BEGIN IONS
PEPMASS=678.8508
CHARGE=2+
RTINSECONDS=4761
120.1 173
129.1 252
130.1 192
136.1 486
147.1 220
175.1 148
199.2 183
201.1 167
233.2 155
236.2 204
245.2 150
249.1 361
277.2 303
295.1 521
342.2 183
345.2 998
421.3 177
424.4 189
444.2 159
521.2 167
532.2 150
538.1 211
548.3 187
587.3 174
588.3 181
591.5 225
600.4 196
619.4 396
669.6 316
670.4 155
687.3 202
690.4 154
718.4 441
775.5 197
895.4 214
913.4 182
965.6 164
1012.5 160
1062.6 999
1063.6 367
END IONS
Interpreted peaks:
120.1,imm F
129.1,y1-H2O
147.1,y1
277.2,b2-H2O
295.1,b2
345.2,y3
444.2,y4
521.2,b4-H2O
591.5,y11-H2O²⁺
600.4,y11²⁺
669.6,prec-H2O²⁺
895.4,b8-H2O
913.4,b8
965.6,y9
1012.5,b9
1062.6,y10
1063.6,y10 isotope
Possible identities:
* [+42.0106]-DHPFGFVAVPTK (about even)
Precursor neutral mass: 1355.687 Da

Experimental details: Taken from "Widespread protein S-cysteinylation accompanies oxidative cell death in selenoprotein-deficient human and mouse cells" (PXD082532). The study's record names Homo sapiens and Mus musculus. The sample: extract: in-gel tryptic digest. Digestion of the proteins employed trypsin. Data were collected with HCD fragmentation on Orbitrap Fusion Lumos. Fragment tolerance: 0.5 m/z.